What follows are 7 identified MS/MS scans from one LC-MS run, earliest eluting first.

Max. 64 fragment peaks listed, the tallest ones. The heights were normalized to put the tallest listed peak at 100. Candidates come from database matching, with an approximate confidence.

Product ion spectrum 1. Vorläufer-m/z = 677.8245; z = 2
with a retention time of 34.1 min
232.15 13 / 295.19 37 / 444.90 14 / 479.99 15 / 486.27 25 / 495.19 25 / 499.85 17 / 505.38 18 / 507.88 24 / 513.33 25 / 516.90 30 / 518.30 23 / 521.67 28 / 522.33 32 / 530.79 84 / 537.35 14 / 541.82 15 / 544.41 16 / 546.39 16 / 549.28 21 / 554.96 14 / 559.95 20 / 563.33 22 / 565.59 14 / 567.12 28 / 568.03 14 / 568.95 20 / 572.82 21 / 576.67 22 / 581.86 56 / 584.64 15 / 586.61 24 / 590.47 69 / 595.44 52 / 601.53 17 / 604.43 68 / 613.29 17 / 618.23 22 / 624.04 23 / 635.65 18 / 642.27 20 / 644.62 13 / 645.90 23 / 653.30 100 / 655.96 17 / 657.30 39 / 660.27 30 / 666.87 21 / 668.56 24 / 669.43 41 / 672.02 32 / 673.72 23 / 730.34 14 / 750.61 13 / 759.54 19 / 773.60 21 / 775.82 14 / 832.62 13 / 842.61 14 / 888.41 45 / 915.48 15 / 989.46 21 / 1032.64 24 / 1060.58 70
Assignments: 295.19: y2 +FE; 544.41: b4; 759.54: b6 +SQ; 888.41: b7 +E; 989.46: b8 +T; 1060.58: b9 +A; 530.79: b9++; 604.43: b10++ +F; 613.29: b5-H2O; 232.15: a2
First choice: C[+57.0215]VRKSQETAFE (confidence 0.98)
Neutral mass: 1353.634 Da

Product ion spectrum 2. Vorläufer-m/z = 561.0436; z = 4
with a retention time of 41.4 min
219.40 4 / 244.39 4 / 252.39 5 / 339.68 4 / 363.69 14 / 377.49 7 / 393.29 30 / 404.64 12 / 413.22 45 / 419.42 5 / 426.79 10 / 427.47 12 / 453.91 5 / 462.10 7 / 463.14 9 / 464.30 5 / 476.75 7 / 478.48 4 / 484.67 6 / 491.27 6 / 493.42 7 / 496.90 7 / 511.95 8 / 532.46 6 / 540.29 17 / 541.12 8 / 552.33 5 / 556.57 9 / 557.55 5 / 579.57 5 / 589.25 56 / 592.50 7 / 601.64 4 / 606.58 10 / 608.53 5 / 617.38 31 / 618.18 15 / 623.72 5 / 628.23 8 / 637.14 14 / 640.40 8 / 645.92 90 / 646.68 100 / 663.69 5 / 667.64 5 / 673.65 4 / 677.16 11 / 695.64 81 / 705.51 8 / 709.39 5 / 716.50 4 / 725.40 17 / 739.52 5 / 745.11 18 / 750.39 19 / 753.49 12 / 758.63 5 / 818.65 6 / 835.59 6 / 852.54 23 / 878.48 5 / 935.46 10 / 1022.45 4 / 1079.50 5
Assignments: 750.39: y6; 878.48: y7 +K; 935.46: y8 +G; 1022.45: y9 +S; 511.95: y9++; 1079.50: y10 +G; 540.29: y10++; 589.25: y11++ +P; 393.29: y11+++; 617.38: y12++ +G; 645.92: y13++ +G; 695.64: y14++ +V; 745.11: y15++ +V; 818.65: y16++ +F; 493.42: b4; 753.49: b6 +IF; 852.54: b7 +V; 426.79: b7++; 646.68: b19+++; 835.59: b7-NH3; 725.40: a6; 556.57: p-H2O++++
First choice: NHKIIFVVGGPGSGKGTQC[+57.0215]ER (confidence 0.99)
Neutral mass: 2240.145 Da

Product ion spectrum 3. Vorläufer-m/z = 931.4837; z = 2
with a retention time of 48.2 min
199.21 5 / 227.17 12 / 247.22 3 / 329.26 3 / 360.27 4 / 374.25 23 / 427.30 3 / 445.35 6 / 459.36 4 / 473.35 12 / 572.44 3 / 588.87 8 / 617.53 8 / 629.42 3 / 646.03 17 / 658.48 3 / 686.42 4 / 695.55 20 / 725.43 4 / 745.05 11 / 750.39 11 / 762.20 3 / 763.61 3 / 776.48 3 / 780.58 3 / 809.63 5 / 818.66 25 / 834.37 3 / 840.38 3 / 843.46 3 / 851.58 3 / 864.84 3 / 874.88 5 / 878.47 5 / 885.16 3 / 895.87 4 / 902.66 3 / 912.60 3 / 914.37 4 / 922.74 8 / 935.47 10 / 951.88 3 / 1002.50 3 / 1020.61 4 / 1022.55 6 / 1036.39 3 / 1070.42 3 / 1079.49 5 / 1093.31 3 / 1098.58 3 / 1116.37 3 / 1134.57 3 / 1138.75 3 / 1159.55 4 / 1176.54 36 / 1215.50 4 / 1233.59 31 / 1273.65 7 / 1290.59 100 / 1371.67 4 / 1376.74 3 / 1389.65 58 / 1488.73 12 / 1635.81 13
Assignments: 750.39: y6; 878.47: y7 +K; 935.47: y8 +G; 1022.55: y9 +S; 1079.49: y10 +G; 1176.54: y11 +P; 588.87: y11++; 1233.59: y12 +G; 617.53: y12++; 1290.59: y13 +G; 646.03: y13++; 1389.65: y14 +V; 695.55: y14++; 1488.73: y15 +V; 745.05: y15++; 1635.81: y16 +F; 818.66: y16++; 874.88: y17++ +I; 227.17: b2 +II; 374.25: b3 +F; 473.35: b4 +V; 572.44: b5 +V; 629.42: b6 +G; 686.42: b7 +G; 840.38: b9 +PG; 1159.55: y11-NH3; 1215.50: y12-H2O; 1273.65: y13-NH3; 1371.67: y14-H2O; 199.21: a2; 445.35: a4; 658.48: a7; 922.74: p-H2O++
First choice: IIFVVGGPGSGKGTQC[+57.0215]ER (confidence 0.99)
Neutral mass: 1860.953 Da

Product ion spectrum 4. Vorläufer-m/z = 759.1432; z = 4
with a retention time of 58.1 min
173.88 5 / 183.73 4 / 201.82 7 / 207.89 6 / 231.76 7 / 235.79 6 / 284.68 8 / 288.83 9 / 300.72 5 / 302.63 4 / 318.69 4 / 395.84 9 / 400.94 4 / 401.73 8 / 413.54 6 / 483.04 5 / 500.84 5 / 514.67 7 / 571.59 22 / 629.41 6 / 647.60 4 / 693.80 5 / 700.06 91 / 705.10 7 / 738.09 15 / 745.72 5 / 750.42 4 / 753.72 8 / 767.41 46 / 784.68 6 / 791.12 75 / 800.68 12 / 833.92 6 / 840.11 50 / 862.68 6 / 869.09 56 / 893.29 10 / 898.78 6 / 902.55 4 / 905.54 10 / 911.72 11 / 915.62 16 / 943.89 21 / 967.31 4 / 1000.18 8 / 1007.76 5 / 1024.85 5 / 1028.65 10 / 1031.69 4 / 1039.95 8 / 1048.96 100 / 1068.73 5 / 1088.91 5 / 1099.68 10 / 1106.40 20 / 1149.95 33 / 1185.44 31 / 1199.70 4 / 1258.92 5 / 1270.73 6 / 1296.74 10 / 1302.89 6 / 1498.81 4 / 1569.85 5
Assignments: 571.59: y5; 800.68: y7 +TK; 400.94: y7++; 915.62: y8 +D; 1028.65: y9 +L; 1099.68: y10 +A; 893.29: y16++; 943.89: y17++ +T; 1000.18: y18++ +I; 1048.96: y19++ +P; 1106.40: y20++ +D; 738.09: y20+++; 1149.95: y21++ +S; 1185.44: y22++ +A; 1258.92: y23++ +F; 911.72: y25+++ +ES; 1039.95: y19-H2O++
First choice: EATESFASDPITYRPVAVALDTKGPEIR (confidence 0.99)
Neutral mass: 3032.544 Da

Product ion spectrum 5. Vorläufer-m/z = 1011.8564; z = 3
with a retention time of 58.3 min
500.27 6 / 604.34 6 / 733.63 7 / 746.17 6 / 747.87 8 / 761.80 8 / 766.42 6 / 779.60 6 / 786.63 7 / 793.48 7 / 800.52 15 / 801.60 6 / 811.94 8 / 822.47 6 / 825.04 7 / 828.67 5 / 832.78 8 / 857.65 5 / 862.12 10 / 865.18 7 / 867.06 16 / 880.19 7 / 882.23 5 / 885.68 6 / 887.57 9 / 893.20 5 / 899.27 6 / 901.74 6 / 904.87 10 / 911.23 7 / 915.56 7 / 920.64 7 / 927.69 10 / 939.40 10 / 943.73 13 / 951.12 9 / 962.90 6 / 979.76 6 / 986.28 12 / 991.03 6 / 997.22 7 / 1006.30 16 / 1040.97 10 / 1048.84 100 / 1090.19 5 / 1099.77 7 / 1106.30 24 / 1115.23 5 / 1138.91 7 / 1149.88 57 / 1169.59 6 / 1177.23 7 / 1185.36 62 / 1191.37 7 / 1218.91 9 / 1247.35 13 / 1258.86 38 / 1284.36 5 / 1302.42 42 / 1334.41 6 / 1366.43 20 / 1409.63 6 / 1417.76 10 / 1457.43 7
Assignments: 800.52: y7; 915.56: y8 +D; 1099.77: y10 +AL; 733.63: y14++; 893.20: y16++ +YR; 943.73: y17++ +T; 1048.84: y19++ +PI; 1106.30: y20++ +D; 1149.88: y21++ +S; 1185.36: y22++ +A; 1258.86: y23++ +F; 1302.42: y24++ +S; 500.27: b5-H2O; 1006.30: p-H2O+++; 801.60: y7 iso1
First choice: EATESFASDPITYRPVAVALDTKGPEIR (confidence 0.99)
Neutral mass: 3032.547 Da

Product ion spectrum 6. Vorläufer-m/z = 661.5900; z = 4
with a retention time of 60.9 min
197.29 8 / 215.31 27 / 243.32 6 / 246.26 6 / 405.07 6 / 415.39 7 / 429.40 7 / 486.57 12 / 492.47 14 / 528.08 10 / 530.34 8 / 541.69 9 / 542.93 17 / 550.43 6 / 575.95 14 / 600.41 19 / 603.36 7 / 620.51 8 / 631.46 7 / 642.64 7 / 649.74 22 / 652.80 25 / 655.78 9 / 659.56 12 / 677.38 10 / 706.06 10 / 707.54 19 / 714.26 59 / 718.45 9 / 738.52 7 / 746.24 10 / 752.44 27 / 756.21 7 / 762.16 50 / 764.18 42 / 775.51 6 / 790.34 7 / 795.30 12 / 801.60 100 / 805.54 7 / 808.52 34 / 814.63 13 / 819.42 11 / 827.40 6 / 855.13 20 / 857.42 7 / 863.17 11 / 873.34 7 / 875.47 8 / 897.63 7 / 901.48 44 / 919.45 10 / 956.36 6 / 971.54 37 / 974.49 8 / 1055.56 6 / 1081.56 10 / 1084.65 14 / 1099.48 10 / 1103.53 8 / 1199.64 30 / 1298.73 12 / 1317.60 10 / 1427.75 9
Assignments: 492.47: y4; 620.51: y5 +K; 707.54: y6 +S; 808.52: y7 +T; 971.54: y8 +Y; 486.57: y8++; 1084.65: y9 +L; 542.93: y9++; 1199.64: y10 +D; 1298.73: y11 +V; 649.74: y11++; 1427.75: y12 +E; 764.18: y13++ +V; 814.63: y14++ +T; 863.17: y15++ +P; 575.95: y15+++; 752.44: y20+++; 243.32: b2 +EI; 919.45: b8; 718.45: b19+++; 603.36: y5-NH3; 901.48: b8-H2O; 1099.48: b10-H2O
First choice: EIFDSRGNPTVEVDLYTSKGLFR (confidence 0.99)
Neutral mass: 2642.331 Da

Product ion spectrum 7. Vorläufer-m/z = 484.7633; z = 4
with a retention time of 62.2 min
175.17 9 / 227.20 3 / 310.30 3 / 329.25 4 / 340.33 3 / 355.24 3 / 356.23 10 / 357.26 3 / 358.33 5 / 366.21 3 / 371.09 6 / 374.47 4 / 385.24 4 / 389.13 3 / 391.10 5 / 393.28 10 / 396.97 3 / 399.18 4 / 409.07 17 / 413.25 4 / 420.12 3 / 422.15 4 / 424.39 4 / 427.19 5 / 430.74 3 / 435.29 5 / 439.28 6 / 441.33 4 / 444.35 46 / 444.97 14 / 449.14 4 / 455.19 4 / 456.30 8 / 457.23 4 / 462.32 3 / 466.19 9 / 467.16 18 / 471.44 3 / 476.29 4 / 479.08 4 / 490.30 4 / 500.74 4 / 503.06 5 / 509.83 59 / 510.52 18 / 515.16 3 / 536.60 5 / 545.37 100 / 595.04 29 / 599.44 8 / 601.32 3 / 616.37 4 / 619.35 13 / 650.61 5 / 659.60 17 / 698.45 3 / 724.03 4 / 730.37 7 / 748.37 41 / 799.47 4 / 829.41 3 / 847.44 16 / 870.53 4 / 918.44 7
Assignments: 175.17: y1 +R; 444.35: y3 +LR; 616.37: y5 +TA; 409.07: y7++ +TV; 509.83: y9++ +MA; 545.37: y10++ +A; 595.04: y11++ +V; 659.60: y12++ +E; 724.03: y13++ +E; 393.28: b3 +KYT; 490.30: b4 +P; 619.35: b5 +E; 748.37: b6 +E; 847.44: b7 +V; 918.44: b8 +A; 599.44: y5-NH3; 698.45: y6-NH3; 799.47: y7-NH3; 601.32: b5-H2O; 730.37: b6-H2O; 829.41: b7-H2O
First choice: KYTPEEVAMATVTALRR (confidence 0.99)
Neutral mass: 1935.024 Da

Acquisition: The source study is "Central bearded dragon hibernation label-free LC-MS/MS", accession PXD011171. Source species: Pogona vitticeps. The proteins had been digested by trypsin. Mass spectrometer: Orbitrap Fusion Lumos. Fragments were measured at unit resolution, so match them within 0.5 m/z.